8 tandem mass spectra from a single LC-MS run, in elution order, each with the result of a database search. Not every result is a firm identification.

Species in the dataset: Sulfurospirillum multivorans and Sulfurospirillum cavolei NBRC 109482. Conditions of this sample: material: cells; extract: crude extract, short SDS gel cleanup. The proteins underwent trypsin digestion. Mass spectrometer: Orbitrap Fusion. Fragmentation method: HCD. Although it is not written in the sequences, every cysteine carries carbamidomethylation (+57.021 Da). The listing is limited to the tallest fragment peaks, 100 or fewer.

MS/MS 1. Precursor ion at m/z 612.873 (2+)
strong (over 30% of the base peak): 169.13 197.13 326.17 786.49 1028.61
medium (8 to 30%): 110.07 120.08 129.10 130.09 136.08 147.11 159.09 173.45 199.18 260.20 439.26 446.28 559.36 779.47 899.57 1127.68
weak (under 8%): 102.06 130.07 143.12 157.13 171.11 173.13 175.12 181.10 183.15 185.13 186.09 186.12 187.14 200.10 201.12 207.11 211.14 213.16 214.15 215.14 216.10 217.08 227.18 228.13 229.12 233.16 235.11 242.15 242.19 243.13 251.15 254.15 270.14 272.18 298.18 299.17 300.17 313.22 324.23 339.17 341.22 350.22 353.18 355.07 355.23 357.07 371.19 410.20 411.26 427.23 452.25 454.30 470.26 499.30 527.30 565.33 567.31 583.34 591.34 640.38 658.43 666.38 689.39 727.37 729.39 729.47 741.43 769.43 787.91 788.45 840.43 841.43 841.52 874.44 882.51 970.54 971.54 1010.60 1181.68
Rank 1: PVELGAVLWLK (prob. 0.99)
Modified residues: none
Annotated peaks:
- a2, 169.13
- y9, 1028.61
- b2, 197.13
- b3, 326.17
- y7, 786.49
- y8, 899.57
- y1-H2O, 129.10
- y1, 147.11
- y3, 446.28
- y10, 1127.68
- y2, 260.20
- Imm-W, 159.09
- y4, 559.36
- y1-NH3, 130.09
- b4, 439.26
- b8, 779.47
- b7, 666.38
- y6, 729.47
- internal-LG-CO, 143.12
- internal-VE-CO, 201.12
- internal-EL-CO, 215.14
- internal-GAV, 228.13
- y5, 658.43
- y9-H2O, 1010.60
- internal-LGA, 242.15
- internal-LGAV, 341.22
- internal-VE, 229.12
- internal-LG, 171.11
- b6, 567.31
- internal-LW, 300.17
- a4, 411.26
- internal-LW-CO, 272.18
- y2-H2O, 242.19
- Imm-E, 102.06
- a3, 298.18
- internal-ELGA, 371.19
- internal-EL, 243.13
- internal-VL, 213.16

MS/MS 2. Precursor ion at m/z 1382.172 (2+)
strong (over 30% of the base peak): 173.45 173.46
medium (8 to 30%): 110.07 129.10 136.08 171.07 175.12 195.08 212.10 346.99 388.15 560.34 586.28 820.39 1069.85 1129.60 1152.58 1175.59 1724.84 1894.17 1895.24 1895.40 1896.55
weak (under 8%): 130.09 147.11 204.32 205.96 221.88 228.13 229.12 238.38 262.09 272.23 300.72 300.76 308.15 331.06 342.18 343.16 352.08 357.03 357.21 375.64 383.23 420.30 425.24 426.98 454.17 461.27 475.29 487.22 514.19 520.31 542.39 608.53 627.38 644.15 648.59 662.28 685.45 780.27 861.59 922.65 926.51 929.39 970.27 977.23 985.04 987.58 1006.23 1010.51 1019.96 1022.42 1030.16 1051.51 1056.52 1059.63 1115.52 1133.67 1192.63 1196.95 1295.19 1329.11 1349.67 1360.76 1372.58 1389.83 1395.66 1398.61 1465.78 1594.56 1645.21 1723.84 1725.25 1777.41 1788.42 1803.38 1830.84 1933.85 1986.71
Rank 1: NASDVVAYYQEVETILSEGKM[+15.9949]EAAK picked at isotope +2 (prob. 0.75)
Annotated peaks:
- b4, 388.15
- y1-H2O, 129.10
- Imm-Y, 136.08
- b8, 820.39
- b6, 586.28
- b5, 487.22
- y11, 1192.63
- y1-NH3, 130.09
- y1, 147.11

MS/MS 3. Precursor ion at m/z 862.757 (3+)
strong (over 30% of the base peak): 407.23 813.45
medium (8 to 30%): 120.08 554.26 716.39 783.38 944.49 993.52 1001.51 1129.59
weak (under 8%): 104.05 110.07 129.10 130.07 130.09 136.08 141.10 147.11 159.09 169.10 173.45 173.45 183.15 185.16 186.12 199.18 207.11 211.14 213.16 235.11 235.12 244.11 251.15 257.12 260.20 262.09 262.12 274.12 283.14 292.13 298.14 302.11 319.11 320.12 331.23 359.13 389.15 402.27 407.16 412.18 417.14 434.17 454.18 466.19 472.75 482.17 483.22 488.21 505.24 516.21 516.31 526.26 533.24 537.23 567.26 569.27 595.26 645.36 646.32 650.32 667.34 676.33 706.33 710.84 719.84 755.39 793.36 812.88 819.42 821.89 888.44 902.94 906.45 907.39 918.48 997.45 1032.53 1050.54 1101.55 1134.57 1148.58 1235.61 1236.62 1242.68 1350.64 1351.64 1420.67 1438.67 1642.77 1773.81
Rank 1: N[+0.9840]GFNVLHPIGWDSFGMPAENAAIK (prob. 0.98)
Modified residues: deamidation on N1
Annotated peaks:
- y8, 813.45
- y8^2+, 407.23
- y10, 1001.51
- Imm-F, 120.08
- internal-PAENAA, 554.26
- b7, 783.38
- y7, 716.39
- b9, 993.52
- y9, 944.49
- y6, 645.36
- b11, 1236.62
- a3, 292.13
- internal-PAENA, 483.22
- y5, 516.31
- y1, 147.11
- y1-H2O, 129.10
- Imm-W, 159.09
- b5-NH3, 516.21
- internal-PAE, 298.14
- b10, 1050.54
- Imm-H, 110.07
- y11, 1148.58
- internal-PA, 169.10
- b5, 533.24
- b12, 1351.64
- b4-NH3, 417.14
- internal-PAEN, 412.18
- internal-PIGWD, 569.27
- b13-H2O, 1420.67
- internal-WDS, 389.15
- b13^2+, 719.84
- b15^2+, 821.89
- b15, 1642.77
- b13, 1438.67
- internal-GW, 244.11
- internal-SF-CO, 207.11
- internal-PA-CO, 141.10
- y4, 402.27
- y12, 1235.61
- y1-NH3, 130.09
- internal-LH, 251.15
- b13-H2O^2+, 710.84
- b16, 1773.81
- b3, 320.12
- internal-DSFG, 407.16
- b10-H2O, 1032.53
- internal-VL-CO, 185.16
- internal-SF, 235.11
- b4, 434.17
- y3, 331.23
- y2, 260.20
- b12^2+, 676.33
- Imm-M, 104.05
- y9^2+, 472.75
- internal-PI-CO, 183.15
- b6, 646.32
- internal-FN, 262.12
- a7, 755.39
- internal-VL, 213.16
- internal-PI, 211.14
- b3-H2O, 302.11
- y13, 1350.64
- a5, 505.24
- internal-HP, 235.12
- internal-GWD, 359.13
- b15-H2O^2+, 812.88
- internal-NAA, 257.12

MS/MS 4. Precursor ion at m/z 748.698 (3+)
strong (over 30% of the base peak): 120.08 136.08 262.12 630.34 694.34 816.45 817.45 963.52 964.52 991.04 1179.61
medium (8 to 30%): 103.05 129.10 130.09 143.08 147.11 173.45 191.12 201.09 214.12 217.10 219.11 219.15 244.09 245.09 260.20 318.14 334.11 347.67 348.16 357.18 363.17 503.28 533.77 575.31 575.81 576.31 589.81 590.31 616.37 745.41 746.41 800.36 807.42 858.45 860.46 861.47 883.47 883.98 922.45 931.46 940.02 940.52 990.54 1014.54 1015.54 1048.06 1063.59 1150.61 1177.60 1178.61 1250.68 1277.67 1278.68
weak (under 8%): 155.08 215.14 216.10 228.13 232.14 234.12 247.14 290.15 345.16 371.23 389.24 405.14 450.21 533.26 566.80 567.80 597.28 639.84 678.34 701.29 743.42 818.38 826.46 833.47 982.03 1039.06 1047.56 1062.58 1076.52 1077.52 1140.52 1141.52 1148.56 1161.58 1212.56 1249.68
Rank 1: AAAMSDATVIVASMDLPFAM[+15.9949]GR picked at isotope +3 (prob. 0.99)
Modified residues: oxidation on M20
Annotated peaks:
- Imm-F, 120.08
- y6, 694.34
- y6-CH4SO, 630.34
- y4-NH3^2+, 217.10
- b3, 214.12
- b2, 143.08
- b9-H2O, 800.36
- y6^2+, 347.67
- internal-MSD, 334.11
- y8, 922.45
- y7, 807.42
- y8-CH4SO, 858.45
- b10, 931.46
- y10 iso1, 1141.52
- internal-AMSD, 405.14
- internal-IVAS, 371.23
- y7-CH4SO, 743.42
- b4, 345.16
- y5, 597.28
- y21-H2O^2+, 1076.52
- y4, 450.21
- b9, 818.38
- y10, 1140.52
- b8-H2O, 701.29
- y2, 232.14

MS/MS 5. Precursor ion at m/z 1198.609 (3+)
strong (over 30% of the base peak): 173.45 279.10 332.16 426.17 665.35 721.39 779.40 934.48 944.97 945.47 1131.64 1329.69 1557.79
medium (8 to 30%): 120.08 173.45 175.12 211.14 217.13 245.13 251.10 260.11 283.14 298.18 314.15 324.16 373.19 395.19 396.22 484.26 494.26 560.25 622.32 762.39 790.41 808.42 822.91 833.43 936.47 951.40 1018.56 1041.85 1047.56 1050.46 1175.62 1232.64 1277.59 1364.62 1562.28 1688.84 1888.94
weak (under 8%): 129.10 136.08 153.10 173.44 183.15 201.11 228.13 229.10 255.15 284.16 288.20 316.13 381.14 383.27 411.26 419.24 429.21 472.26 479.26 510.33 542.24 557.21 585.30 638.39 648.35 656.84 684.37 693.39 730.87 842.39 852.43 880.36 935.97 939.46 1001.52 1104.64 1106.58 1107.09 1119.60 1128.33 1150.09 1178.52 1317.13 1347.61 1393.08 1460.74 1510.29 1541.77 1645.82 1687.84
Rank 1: DYFMPPEAVQVSP[+15.9949]LIPFSPMPGGALTANTQMLR picked at isotope +2 (prob. 0.90)
Modified residues: oxidation on P13
Annotated peaks:
- y13^2+, 665.35
- y18^2+ iso1, 945.47
- y13, 1329.69
- y18^2+, 944.97
- b3, 426.17
- internal-PFS, 332.16
- b2, 279.10
- y15, 1557.79
- y15^2+, 779.40
- y8, 934.48
- internal-PPEAV, 494.26
- internal-PFSPM, 560.25
- y7, 833.43
- b9, 1050.46
- b11, 1277.59
- internal-PPEAVQ, 622.32
- y6-NH3^2+, 373.19
- y9, 1047.56
- internal-PPE, 324.16
- y18, 1888.94
- y16^2+, 822.91
- Imm-F, 120.08
- internal-PF-CO, 217.13
- y6, 762.39
- a2, 251.10
- y18-H2O^2+ iso1, 936.47
- internal-PFS-H2O, 314.15
- internal-QM, 260.11
- internal-PF, 245.13
- internal-PPEA, 395.19
- y1, 175.12
- b8, 951.40
- internal-IP, 211.14
- b12, 1364.62
- internal-PGGA, 283.14
- y12, 1232.64
- internal-PGGAL, 396.22
- y11, 1175.62
- internal-MP-CO, 201.11
- internal-IP-CO, 183.15
- y18-H2O^2+, 935.97
- b4, 557.21
- y5, 648.35
- b7, 880.36
- y19^2+, 1001.52
- internal-PFSP, 429.21
- b10, 1178.52
- y14^2+, 730.87
- y3, 419.24
- internal-MP, 229.10
- y14, 1460.74
- internal-SPM, 316.13
- internal-VQ, 228.13
- y2, 288.20
- Imm-Y, 136.08

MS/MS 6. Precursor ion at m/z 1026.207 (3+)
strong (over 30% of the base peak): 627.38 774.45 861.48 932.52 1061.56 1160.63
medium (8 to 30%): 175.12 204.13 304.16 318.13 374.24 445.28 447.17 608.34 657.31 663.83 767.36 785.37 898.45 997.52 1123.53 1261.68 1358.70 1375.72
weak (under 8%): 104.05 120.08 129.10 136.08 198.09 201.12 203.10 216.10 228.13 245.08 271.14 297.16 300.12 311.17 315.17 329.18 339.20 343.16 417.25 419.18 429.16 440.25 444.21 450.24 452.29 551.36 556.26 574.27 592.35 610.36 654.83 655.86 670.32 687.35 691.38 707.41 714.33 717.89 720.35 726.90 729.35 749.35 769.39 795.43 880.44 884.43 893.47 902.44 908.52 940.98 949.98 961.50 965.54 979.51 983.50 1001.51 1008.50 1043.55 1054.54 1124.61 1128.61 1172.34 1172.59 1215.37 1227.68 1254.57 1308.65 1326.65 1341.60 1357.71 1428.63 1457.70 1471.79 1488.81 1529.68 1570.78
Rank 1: TTDEPLGALVGGNTM[+15.9949]LINTVEASFPLIER picked at isotope +2 (prob. 0.90)
Modified residues: oxidation on M15
Annotated peaks:
- y9, 1061.56
- y5, 627.38
- y7, 861.48
- y8, 932.52
- y6, 774.45
- y10, 1160.63
- y12, 1375.72
- b10, 997.52
- b8, 785.37
- b9, 898.45
- b4, 447.17
- y11, 1261.68
- y2, 304.16
- y1, 175.12
- y12-NH3, 1358.70
- b6, 657.31
- b8-H2O, 767.36
- b3, 318.13
- internal-NT, 216.10
- y13, 1488.81
- Imm-F, 120.08
- y5-NH3, 610.36
- b10-H2O, 979.51
- internal-PLGALV, 551.36
- y12-H2O, 1357.71
- b14, 1326.65
- y3, 417.25
- y9-H2O, 1043.55
- b9-H2O, 880.44
- internal-DE, 245.08
- internal-PLGA, 339.20
- internal-PLGAL, 452.29
- b11, 1054.54
- internal-INT-H2O, 311.17
- internal-TV, 201.12
- internal-NT-H2O, 198.09
- internal-NTV-H2O, 297.16
- b3-H2O, 300.12
- b2, 203.10
- b14-H2O, 1308.65
- b4-H2O, 429.16
- internal-NTV, 315.17
- internal-NTVE, 444.21
- b7, 714.33
- y13-NH3, 1471.79
- internal-INT, 329.18
- a4, 419.18
- internal-IN, 228.13
- Imm-M, 104.05

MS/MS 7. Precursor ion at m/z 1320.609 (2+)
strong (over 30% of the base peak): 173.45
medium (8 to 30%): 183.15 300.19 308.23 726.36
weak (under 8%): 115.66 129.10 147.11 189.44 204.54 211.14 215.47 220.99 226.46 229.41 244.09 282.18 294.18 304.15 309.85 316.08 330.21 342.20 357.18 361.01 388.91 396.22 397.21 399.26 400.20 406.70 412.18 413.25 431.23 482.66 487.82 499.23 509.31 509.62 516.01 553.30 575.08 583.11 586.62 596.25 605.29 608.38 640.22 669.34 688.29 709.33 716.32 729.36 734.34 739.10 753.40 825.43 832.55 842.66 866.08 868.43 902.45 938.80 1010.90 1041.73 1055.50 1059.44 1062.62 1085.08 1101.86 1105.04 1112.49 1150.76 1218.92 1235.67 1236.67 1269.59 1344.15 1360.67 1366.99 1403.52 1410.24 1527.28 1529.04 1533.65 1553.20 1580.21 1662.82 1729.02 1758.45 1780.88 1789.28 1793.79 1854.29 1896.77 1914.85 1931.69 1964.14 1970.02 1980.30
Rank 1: GCPIANIVQEMSN[+0.9840]IDEDFNTLMK (prob. 0.55); alternatively GCPIANIVQ[+0.9840]EMSNIDEDFNTLMK (prob. 0.25); alternatively GCPIANIVQEMSNIDEDFNTLMK picked at isotope +1 (prob. 0.05)
The extra dalton could be deamidation or an isotope peak.
Annotated peaks for the leading candidate:
- b7, 726.36
- b7-NH3, 709.33
- y16, 1914.85
- y1-H2O, 129.10
- y9, 1112.49
- y6, 753.40
- b8, 825.43
- b6-NH3, 596.25
- y7, 868.43
- y1, 147.11
- b5, 499.23

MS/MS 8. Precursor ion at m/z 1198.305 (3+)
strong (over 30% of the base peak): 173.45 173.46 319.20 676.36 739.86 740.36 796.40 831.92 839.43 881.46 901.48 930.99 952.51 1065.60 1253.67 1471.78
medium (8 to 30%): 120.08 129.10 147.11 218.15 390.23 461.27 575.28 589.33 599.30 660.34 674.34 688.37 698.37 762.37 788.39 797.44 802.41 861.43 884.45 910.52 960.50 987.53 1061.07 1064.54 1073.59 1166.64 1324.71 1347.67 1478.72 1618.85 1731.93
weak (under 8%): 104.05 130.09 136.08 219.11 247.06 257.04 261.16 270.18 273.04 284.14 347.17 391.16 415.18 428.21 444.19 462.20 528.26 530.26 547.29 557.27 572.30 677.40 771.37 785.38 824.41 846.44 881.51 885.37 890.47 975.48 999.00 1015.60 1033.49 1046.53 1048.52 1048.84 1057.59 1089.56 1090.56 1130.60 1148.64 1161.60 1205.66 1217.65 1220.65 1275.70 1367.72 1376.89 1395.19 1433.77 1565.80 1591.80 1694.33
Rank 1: AFAGDLLNVYPWMLAVVLFFASTLLYSQAATAK picked at isotope +1 (prob. 0.99)
Modified residues: none
Annotated peaks:
- y8, 839.43
- y9, 952.51
- b9, 901.48
- y7, 676.36
- y12, 1253.67
- y3, 319.20
- y10, 1065.60
- y14, 1471.78
- y13, 1324.71
- y11, 1166.64
- y6, 589.33
- b10, 1064.54
- y4, 390.23
- y15, 1618.85
- b7, 688.37
- y5, 461.27
- b6, 575.28
- b13, 1478.72
- y1, 147.11
- internal-PWMLAV, 698.37
- y2, 218.15
- b9-NH3, 884.45
- y1-H2O, 129.10
- internal-PWMLA, 599.30
- Imm-F, 120.08
- b12, 1347.67
- b8, 802.41
- y16, 1731.93
- b6-H2O, 557.27
- internal-LF, 261.16
- a6, 547.29
- b8-NH3, 785.38
- Imm-Y, 136.08
- y20^2+, 1057.59
- b5-H2O, 444.19
- b2, 219.11
- y1-NH3, 130.09
- b11, 1161.60
- b5, 462.20
- internal-PWML, 528.26
- Imm-M, 104.05
- internal-PWM, 415.18
- y6-NH3, 572.30
- internal-PW, 284.14
- b10-H2O, 1046.53
- internal-FAGD, 391.16
- internal-AVV, 270.18
- b4, 347.17
- b14, 1591.80
- y11-H2O, 1148.64